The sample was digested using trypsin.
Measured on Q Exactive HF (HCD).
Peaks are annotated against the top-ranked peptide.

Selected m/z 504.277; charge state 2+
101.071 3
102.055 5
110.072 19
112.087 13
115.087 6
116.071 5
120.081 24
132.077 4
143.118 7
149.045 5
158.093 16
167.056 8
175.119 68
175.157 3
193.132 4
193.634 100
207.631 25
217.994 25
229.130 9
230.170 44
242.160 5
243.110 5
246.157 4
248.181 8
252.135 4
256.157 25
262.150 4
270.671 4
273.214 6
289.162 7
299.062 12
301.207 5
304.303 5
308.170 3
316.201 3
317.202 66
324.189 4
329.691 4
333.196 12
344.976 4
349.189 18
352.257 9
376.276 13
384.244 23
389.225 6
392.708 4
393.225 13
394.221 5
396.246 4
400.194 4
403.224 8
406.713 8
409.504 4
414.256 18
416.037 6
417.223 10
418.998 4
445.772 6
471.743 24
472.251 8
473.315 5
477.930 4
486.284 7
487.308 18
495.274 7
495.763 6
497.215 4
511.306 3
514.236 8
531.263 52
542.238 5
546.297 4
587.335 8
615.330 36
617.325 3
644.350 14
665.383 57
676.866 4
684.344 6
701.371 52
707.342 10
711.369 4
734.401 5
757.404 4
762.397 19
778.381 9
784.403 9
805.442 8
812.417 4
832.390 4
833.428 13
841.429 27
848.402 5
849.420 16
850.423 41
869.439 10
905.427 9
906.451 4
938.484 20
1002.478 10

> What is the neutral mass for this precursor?
The calculation (m/z − 1.00728) × 2 returns 1006.539 Da.

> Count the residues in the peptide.
It contains 7 residues.

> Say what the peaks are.
| m/z | ion |
|---|---|
| 175.119 | y1 |
| 230.170 | cleaved tag |
| 615.330 | b4 |
| 120.081 | immonium F |
| 762.397 | b5 |
| 158.093 | y1-NH3 |
| 393.225 | y3 |
| 833.428 | b6 |
| 112.087 | immonium R-NH3 |
| 707.342 | y6 |
| 229.130 | y2-NH3 |
| 587.335 | a4 |
| 805.442 | a6 |
| 486.284 | b3 |
| 495.274 | parent-H2O++ |
| 273.214 | a1 |
| 495.763 | parent-NH3++ |
| 734.401 | a5 |
| 102.055 | immonium E |
| 301.207 | b1 |
| 246.157 | y2 |
| 101.071 | immonium Q |

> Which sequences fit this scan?
[+229.1629]-AGQEFAR - 95%
Looks chimeric with: [+229.1629]-SPPPGM[+15.9949]GLNQNR, charge 3, m/z 504.93; its peaks: y2 289.162, b2 414.256, y3 417.223, b3 511.306, y4 531.263, y5 644.350, b5 665.383, y6 701.371, b6 812.417, y7 848.402, b7 869.439, y8 905.427, y9 1002.478